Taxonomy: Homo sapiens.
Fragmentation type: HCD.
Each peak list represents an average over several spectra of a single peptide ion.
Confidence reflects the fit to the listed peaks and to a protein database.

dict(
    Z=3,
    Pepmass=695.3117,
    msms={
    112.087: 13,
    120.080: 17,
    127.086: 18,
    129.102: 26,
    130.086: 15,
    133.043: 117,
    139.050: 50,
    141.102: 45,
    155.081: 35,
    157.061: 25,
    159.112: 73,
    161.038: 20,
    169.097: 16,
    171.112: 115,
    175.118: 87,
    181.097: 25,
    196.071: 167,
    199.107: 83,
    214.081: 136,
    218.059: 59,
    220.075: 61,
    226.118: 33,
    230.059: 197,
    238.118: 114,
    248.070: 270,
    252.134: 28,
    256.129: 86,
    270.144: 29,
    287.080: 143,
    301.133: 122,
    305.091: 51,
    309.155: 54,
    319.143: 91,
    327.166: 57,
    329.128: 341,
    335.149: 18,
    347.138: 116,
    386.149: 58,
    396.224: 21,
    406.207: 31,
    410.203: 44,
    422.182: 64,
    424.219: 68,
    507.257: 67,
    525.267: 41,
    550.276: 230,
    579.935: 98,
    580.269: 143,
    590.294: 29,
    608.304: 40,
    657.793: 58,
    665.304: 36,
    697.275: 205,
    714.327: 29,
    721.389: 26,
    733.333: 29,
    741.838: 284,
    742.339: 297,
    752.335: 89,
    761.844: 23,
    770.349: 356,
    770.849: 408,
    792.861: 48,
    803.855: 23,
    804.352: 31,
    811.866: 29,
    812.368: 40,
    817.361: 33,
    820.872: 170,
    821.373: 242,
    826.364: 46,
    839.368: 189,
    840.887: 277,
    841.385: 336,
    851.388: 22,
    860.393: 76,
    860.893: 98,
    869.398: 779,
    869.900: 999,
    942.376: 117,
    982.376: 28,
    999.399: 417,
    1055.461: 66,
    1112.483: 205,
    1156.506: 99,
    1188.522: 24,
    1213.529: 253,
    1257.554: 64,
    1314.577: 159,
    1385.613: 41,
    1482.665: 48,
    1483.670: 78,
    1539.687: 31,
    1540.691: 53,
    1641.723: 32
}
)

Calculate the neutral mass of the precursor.
First m/z − 1.00728, then × 3: 2082.913 Da.

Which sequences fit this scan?
C(cam)SVPTGPATTIC(cam)SSDKSC(cam)R (confident, 99%)

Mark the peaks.
175.118 y1; 335.149 y2; 422.182 y3; 550.276 y4; 665.304 y5; 752.335 y6; 839.368 y7; 999.399 y8; 1112.483 y9; 1213.529 y10; 1314.577 y11; 657.793 y11^2+; 1385.613 y12; 1482.665 y13; 741.838 y13^2+; 1539.687 y14; 820.872 y15^2+; 869.398 y16^2+; 579.935 y16^3+; 248.070 b2; 347.138 b3; 770.349 b8; 982.376 y8-NH3; 811.866 y15-H2O^2+; 860.393 y16-H2O^2+; 230.059 b2-H2O; 329.128 b3-H2O; 133.043 a1; 220.075 a2; 319.143 a3; 127.086 internal-GP-CO; 141.102 internal-PA-CO; 155.081 internal-GP; 169.097 internal-PA; 171.112 internal-PT-CO; 181.097 internal-PT-H2O; 199.107 internal-PT; 226.118 internal-GPA; 238.118 internal-PTG-H2O; 252.134 internal-PAT-H2O; 256.129 internal-PTG; 270.144 internal-PAT; 327.166 internal-TGPA; 424.219 internal-PTGPA; 525.267 internal-PTGPAT; 112.087 imm. R-NH3; 580.269 y16^3+ isotope; 742.339 y13^2+ isotope; 812.368 y15-H2O^2+ isotope; 821.373 y15^2+ isotope; 860.893 y16-H2O^2+ isotope; 869.900 y16^2+ isotope; 1483.670 y13 isotope; 1540.691 y14 isotope